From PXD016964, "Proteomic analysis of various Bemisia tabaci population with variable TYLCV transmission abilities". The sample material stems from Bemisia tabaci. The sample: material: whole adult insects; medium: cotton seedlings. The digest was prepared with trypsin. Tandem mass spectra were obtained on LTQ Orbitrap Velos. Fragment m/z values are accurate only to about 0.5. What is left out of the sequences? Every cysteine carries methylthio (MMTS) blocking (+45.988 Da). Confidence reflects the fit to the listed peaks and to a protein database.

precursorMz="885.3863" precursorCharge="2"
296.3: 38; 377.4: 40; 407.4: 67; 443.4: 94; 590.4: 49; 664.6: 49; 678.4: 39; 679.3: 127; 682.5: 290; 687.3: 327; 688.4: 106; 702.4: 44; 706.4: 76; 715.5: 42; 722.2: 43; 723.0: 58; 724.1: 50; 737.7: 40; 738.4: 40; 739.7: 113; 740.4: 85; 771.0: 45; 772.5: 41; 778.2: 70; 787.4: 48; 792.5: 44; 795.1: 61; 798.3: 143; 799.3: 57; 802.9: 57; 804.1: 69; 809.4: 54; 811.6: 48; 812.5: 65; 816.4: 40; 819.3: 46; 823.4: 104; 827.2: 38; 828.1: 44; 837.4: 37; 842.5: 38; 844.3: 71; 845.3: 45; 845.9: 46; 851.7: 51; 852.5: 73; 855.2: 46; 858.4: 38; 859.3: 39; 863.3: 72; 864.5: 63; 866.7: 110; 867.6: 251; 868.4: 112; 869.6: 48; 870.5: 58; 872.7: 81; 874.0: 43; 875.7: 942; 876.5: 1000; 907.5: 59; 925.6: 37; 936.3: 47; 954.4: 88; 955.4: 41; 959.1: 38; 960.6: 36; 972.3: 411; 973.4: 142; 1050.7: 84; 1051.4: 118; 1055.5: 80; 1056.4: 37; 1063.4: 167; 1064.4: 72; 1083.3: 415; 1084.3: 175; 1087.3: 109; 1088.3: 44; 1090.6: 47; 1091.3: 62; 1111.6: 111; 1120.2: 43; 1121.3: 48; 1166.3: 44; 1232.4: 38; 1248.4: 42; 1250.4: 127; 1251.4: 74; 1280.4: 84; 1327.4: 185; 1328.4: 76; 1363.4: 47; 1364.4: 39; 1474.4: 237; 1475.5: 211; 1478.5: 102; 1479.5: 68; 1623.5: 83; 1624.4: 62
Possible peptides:
#1 YQDLYDREPFFCK: secure
Molecular formula: C81H112N18O23S2
Monoisotopic mass: 1768.7589 Da
Bond coverage: 10 of 12
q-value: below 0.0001
Protein match: pyridoxal 5'-phosphate synthase (BEMITA_LOCUS12605, A0A9P0ALD2)
Organism: Bemisia tabaci
Neutral mass: 1768.758 Da
Stretches of unproven order: Y1-Q2, P9-F10
Ions assigned: [(682.5, "y10^2"), (687.3, "y5"), (688.4, "y5 isotope"), (739.7, "y11^2"), (798.3, "b6"), (799.3, "b6 isotope"), (876.5, "prec-H2O^2"), (936.3, "b7-H2O"), (954.4, "b7"), (955.4, "b7 isotope"), (972.3, "y7"), (973.4, "y7 isotope"), (1083.3, "b8"), (1084.3, "b8 isotope"), (1087.3, "y8"), (1088.3, "y8 isotope"), (1232.4, "y9-H2O"), (1250.4, "y9"), (1251.4, "y9 isotope"), (1327.4, "b10"), (1328.4, "b10 isotope"), (1363.4, "y10"), (1364.4, "y10 isotope"), (1474.4, "b11"), (1475.5, "b11 isotope"), (1478.5, "y11"), (1479.5, "y11 isotope"), (1623.5, "b12"), (1624.4, "b12 isotope")]